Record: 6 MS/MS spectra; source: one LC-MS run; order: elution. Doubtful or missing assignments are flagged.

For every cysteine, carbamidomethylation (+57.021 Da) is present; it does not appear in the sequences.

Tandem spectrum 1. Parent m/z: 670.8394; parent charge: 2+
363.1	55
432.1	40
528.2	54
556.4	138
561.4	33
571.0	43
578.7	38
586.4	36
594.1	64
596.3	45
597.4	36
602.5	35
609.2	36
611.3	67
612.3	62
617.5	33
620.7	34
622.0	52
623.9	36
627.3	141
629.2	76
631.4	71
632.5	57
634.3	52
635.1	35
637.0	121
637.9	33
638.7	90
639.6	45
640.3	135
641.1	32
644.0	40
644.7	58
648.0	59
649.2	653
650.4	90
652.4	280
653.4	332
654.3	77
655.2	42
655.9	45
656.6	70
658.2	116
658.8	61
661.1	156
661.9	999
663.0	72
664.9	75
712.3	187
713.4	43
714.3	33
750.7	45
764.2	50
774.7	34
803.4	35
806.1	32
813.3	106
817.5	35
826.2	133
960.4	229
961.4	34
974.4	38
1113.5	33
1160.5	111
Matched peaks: 712.3: y6, 813.3: y7, 960.4: y8, 1160.5: y10, 528.2: b4, 629.2: b5, 363.1: b3-H2O, 611.3: b5-H2O, 661.9: parent-H2O(2+), 713.4: y6 isotope, 961.4: y8 isotope
Rank 1: [Carbamyl]-HSIFTPQTNPR
Chance of being right: 40%
Observed mass: 1339.664 Da

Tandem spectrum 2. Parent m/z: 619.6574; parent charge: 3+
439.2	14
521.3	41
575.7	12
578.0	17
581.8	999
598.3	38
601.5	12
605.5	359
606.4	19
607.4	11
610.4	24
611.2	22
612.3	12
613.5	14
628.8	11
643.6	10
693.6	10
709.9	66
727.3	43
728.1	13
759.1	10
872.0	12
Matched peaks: 521.3: y9(2+), 709.9: y12(2+), 581.8: y15(3+)
Rank 1: [Carbamyl]-APQVYTIPPPKEQM[Oxidation]AK
Chance of being right: 35%
Observed mass: 1855.950 Da

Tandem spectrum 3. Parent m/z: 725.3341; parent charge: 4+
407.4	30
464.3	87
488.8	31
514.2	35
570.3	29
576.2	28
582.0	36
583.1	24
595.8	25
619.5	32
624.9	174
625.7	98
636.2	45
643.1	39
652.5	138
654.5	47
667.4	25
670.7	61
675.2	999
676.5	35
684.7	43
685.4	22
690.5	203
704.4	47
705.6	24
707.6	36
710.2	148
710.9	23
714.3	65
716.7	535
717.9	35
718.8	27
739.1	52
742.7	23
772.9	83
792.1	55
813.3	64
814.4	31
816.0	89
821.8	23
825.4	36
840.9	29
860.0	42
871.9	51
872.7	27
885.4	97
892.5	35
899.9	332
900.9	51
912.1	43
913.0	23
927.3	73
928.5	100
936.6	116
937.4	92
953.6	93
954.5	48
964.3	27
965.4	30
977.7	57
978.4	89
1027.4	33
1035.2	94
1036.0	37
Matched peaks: 667.4: y7, 464.3: y9(2+), 1035.2: y18(2+), 714.3: b7
Rank 1: VEAEDLGIYYCFQ[Deamidated]GSHVPYTFGGGTK via the M+2 peak
Chance of being right: 65%
Could also be: VEAEDLGIYYCFQGSHVPYTFGGGTK via the M+3 peak (prob. 10%)
The extra dalton could be deamidation or an isotope peak.
Observed mass: 2897.307 Da (M+2 peak)

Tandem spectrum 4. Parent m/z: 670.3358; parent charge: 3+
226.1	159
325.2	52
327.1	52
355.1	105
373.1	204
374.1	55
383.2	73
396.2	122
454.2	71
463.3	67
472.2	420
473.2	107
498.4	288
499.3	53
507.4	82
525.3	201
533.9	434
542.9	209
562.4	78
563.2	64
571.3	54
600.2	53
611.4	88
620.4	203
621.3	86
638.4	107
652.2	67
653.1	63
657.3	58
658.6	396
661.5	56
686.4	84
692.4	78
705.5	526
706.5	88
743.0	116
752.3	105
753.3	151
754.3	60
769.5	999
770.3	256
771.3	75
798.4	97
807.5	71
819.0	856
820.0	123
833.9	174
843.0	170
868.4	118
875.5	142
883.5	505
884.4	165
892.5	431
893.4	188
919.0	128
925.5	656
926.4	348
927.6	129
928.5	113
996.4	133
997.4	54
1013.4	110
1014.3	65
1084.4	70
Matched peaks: 753.3: y7, 868.4: y8, 1013.4: b9, 507.4: b9(2+), 571.3: b10(2+), 525.3: y10-H2O(2+), 875.5: y16-H2O(2+), 925.5: b8-NH3, 562.4: b10-H2O(2+), 919.0: b17-H2O(2+), 996.4: y9 or b9-NH3, 754.3: y7 isotope, 926.4: b8-NH3 isotope, 1014.3: b9 isotope
Rank 1: QIEEQAENAQDSGVEILK[Label:13C(6)15N(2)]
Chance of being right: 60%
Observed mass: 2007.986 Da

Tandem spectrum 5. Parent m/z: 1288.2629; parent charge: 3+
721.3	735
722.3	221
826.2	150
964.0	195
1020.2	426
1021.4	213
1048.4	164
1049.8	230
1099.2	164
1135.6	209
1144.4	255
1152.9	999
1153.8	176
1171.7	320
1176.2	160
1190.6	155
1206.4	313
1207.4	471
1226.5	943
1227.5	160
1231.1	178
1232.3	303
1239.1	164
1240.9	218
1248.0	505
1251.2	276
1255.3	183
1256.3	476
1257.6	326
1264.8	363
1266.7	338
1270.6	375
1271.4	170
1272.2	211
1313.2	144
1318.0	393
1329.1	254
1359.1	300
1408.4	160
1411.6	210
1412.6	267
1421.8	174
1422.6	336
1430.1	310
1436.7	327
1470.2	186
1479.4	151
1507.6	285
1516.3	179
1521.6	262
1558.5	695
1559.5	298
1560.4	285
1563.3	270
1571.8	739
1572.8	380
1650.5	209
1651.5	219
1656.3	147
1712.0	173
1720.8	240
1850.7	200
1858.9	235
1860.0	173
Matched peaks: 721.3: y6, 1207.4: y10, 1521.6: y12, 1650.5: y13, 1850.7: y15, 1152.9: y19(2+), 1226.5: y20(2+), 1408.4: y23(2+), 1048.4: b9, 1411.6: b12, 1558.5: b13, 1171.7: b20(2+), 1264.8: b21(2+), 1421.8: b23(2+), 1479.4: b24(2+), 1507.6: b25(2+), 1571.8: b26(2+), 1720.8: b29(2+), 1858.9: b31(2+), 1412.6: b23-H2O(2+), 1470.2: b24-H2O(2+), 722.3: y6 isotope, 1559.5: b13 isotope, 1651.5: y13 isotope
Rank 1: DKVSLTCMITDFFPEDITVEWQWN[Deamidated]GQPAENYK
Chance of being right: 70%
Could also be: DKVSLTCMITDFFPEDITVEWQ[Deamidated]WNGQPAENYK (prob. 10%); DKVSLTCMITDFFPEDITVEWQWNGQ[Deamidated]PAENYK (prob. 5%)
The peaks do not settle the modification site.
Observed mass: 3861.767 Da

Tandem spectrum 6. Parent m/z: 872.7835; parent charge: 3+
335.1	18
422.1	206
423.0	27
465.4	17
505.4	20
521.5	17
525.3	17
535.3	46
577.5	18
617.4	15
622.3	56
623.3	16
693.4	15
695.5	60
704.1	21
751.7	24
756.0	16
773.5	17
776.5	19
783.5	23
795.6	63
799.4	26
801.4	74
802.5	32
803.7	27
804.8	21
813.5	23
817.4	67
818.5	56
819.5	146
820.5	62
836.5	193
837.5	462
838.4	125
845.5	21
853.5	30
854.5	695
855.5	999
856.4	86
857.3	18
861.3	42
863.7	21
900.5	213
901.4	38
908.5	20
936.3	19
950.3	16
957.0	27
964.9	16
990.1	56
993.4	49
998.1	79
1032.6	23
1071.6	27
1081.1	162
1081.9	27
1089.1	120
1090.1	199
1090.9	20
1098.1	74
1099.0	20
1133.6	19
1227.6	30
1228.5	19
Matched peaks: 422.1: y3, 535.3: y4, 622.3: y5, 993.4: y9, 695.5: y13(2+), 795.6: y15(2+), 900.5: y17(2+), 817.4: b7, 1227.6: b11, 998.1: b19(2+), 1098.1: b21(2+), 799.4: b7-H2O, 1032.6: b20-H2O(2+), 1089.1: b21-H2O(2+), 423.0: y3 isotope, 623.3: y5 isotope, 1228.5: b11 isotope
Rank 1: [Dimethyl]-DVLMTQTPLSLPVSLGDQASISCR
Chance of being right: 40%
Observed mass: 2615.329 Da

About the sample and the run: Proteolytic enzyme: trypsin. Recorded with CID fragmentation (instrument: Orbitrap Fusion). The fragment scans are low resolution (about ±0.5 m/z).